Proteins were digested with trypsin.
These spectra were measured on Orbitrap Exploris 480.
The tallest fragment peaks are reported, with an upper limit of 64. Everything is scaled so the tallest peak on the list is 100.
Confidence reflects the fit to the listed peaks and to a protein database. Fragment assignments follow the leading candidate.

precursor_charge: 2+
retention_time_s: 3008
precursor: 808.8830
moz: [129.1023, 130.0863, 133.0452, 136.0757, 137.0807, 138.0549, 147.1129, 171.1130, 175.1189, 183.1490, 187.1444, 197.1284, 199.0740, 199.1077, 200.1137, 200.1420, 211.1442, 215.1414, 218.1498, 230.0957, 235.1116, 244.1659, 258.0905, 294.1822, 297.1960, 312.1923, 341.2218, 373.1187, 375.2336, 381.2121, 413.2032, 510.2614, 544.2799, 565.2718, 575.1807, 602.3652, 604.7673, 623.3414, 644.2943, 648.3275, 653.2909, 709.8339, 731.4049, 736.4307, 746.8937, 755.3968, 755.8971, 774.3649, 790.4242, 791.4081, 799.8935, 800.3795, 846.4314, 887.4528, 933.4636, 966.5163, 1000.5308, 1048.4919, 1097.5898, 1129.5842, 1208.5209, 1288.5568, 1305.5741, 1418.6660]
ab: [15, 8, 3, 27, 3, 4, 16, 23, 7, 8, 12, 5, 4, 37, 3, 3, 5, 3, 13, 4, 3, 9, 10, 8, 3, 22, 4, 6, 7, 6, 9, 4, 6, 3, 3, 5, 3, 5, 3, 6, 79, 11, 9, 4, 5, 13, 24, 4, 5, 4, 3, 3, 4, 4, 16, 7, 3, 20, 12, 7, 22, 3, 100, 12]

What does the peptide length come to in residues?
It contains 14 residues.

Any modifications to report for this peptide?
Yes, namely carbamidomethylation on C5.

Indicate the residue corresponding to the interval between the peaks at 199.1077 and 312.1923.
The spacing of 113.0846 matches leucine or isoleucine (L/I), whose residue mass is 113.0841.

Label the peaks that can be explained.
175.1189 [y1 +R] | 375.2336 [y3 +SI] | 602.3652 [y5 +NI] | 731.4049 [y6 +E] | 846.4314 [y7 +D] | 933.4636 [y8 +S] | 1048.4919 [y9 +D] | 1208.5209 [y10 +C[Carbamidomethyl]] | 604.7673 [y10++] | 1305.5741 [y11 +P] | 653.2909 [y11++] | 1418.6660 [y12 +L] | 709.8339 [y12++] | 199.1077 [b2 +TP] | 312.1923 [b3 +L] | 1288.5568 [y11-NH3] | 294.1822 [b3-H2O] | 171.1130 [a2] | 183.1490 [internal PL-CO] | 211.1442 [internal PL] | 230.0957 [internal PC[Carbamidomethyl]-CO] | 258.0905 [internal PC[Carbamidomethyl]] | 373.1187 [internal PC[Carbamidomethyl]D] | 575.1807 [internal PC[Carbamidomethyl]DSD]

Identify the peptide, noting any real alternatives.
#1 TPLPC[Carbamidomethyl]DSDENISIR 99%

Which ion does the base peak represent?
Identity of m/z 1305.5741: y11 - the last 11 residues (PCDSDENISIR), charge 1+.

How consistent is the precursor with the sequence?
theoretical_mz=808.8829; error=+0.2 ppm.